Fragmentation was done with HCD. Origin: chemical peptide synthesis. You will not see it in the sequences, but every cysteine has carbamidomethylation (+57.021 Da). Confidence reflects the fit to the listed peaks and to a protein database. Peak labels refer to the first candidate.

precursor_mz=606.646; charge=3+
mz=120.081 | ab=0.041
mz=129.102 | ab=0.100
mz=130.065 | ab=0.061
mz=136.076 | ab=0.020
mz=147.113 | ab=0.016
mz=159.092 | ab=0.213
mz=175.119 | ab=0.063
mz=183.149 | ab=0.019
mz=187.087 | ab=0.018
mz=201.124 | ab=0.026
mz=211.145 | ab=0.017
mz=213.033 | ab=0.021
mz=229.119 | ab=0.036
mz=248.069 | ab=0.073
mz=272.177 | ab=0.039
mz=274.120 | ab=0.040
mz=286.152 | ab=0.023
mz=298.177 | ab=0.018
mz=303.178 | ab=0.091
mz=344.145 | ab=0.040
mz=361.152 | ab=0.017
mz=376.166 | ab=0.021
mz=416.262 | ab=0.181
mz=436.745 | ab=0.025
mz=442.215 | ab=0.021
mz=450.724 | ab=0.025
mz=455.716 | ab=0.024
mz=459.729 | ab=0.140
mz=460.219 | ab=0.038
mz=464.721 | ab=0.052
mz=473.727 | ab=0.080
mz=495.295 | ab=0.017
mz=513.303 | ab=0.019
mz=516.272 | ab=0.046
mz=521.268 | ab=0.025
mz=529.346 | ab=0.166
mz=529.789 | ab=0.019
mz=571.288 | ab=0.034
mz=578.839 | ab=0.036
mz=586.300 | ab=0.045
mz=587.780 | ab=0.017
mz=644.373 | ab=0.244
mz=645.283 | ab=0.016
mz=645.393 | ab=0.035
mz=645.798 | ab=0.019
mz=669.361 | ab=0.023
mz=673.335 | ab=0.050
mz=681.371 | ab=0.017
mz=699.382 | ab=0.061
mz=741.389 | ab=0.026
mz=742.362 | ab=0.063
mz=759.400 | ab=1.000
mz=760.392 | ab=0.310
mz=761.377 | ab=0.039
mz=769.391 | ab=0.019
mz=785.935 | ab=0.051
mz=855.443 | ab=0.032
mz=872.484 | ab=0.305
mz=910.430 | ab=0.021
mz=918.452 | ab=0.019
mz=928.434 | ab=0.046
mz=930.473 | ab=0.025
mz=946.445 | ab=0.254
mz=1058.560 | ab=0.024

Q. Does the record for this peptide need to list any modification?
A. No.

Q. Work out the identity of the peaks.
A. y_1 +R 175.119, y_2 +Q 303.178, y_3 +I 416.262, y_4 +L 529.346, y_5 +D 644.373, y_6 +D 759.400, y_7 +I 872.484, y_7^2 436.745, y_8 +W 1058.560, y_8^2 529.789, y_13^2 785.935, b_2 +SC 248.069, b_3 +K 376.166, b_5 +PL 586.300, b_6 +S 673.335, b_8 +SW 946.445, b_8^2 473.727, b_10^2 +ID 587.780, y_2-17 286.152, y_6-18 741.389, b_7-18 742.362, b_8-18 928.434, b_8-18^2 464.721, b_9-18^2 521.268, a_8 918.452, int. PL-28 183.149, int. LS 201.124, int. PL 211.145, int. ID 229.119, int. SW 274.120, int. PLS 298.177, int. IDD 344.145, int. SSW 361.152, int. PLSSW 571.288, immonium W 159.092

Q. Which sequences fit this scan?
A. {"SCKPLSSWIDDLIQR": "99%"}

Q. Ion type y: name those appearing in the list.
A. y1, y2, y3, y4, y5, y6, y7, y8 and y13.